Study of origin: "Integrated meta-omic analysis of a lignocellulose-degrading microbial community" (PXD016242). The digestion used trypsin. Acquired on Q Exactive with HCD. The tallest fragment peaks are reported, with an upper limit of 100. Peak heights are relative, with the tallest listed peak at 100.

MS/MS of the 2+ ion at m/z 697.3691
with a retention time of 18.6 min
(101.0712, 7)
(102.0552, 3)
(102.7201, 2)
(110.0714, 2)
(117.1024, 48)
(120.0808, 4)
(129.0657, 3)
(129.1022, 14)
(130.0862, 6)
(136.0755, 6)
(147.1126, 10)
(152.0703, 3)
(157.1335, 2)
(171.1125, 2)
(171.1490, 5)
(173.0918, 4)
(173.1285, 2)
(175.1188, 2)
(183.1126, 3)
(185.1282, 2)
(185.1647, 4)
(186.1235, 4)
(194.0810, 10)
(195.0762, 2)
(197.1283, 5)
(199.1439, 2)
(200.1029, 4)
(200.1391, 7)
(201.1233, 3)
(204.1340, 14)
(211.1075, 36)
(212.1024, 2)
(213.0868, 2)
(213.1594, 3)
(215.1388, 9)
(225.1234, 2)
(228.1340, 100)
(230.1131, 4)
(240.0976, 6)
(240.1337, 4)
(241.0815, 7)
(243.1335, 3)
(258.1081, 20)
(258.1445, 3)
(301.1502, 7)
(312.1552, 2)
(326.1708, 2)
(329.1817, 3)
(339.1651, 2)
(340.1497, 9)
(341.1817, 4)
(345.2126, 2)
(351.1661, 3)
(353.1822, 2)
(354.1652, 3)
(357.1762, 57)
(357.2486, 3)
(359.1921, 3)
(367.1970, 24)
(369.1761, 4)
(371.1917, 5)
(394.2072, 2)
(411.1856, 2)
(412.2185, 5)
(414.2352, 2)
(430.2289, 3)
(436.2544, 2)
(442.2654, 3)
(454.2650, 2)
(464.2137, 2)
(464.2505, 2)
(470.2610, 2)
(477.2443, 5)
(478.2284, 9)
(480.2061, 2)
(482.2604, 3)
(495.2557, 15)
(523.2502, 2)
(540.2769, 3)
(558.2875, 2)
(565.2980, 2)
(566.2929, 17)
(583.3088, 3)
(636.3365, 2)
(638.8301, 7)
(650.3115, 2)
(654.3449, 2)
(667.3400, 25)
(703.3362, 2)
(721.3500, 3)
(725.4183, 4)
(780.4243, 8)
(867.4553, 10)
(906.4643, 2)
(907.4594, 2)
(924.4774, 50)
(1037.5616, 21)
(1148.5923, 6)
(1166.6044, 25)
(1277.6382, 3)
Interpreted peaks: 101.07 [Q immonium] | 102.06 [E immonium] | 129.10 [y1-H2O] | 130.09 [y1-NH3] | 136.08 [Y immonium] | 147.11 [y1] | 171.11 [internal IG] | 173.09 [internal TA] | 173.13 [internal SI-CO] | 183.11 [internal SI-H2O] | 186.12 [y2-H2O] | 197.13 [internal IT-H2O] | 200.10 [internal AQ] | 200.14 [a2] | 201.12 [internal SI] | 204.13 [y2] | 211.11 [b2-NH3] | 215.14 [internal IT] | 225.12 [internal EI-H2O] | 228.13 [b2] | 230.11 [internal QE-CO] | 240.10 [internal QE-H2O] | 240.13 [internal IGS-H2O] | 243.13 [internal EI] | 258.11 [internal QE] | 258.14 [internal IGS] | 301.15 [internal TAQ] | 329.18 [a3] | 339.17 [b3-H2O] | 340.15 [b3-NH3] | 353.18 [internal QEI-H2O] | 357.18 [b3] | 359.19 [internal GSIT] | 367.20 [y3] | 371.19 [internal QEI] | 414.24 [internal ITAQ] | 442.27 [a4] | 464.21 [internal TAQY] | 470.26 [b4] | 477.24 [y4-H2O] | 478.23 [y4-NH3] | 495.26 [y4] | 566.29 [y5] | 638.83 [y12-H2O²⁺] | 650.31 [y6-NH3] | 667.34 [y6] | 780.42 [y7] | 867.46 [y8] | 906.46 [y9-H2O] | 907.46 [y9-NH3] | 924.48 [y9] | 1037.56 [y10] | 1148.59 [y11-H2O] | 1166.60 [y11] | 1277.64 [y12-NH3]
Candidates, best first:
1. VQEIGSITAQYGK (99%)
Elemental formula: C61H100N16O21
Explained intensity: 78%
Bond coverage: 11 of 12
Source protein: Iron-containing alcohol dehydrogenase (Cthe_0394, A3DCF3)
Protein positions: 19-31
Species: Acetivibrio thermocellus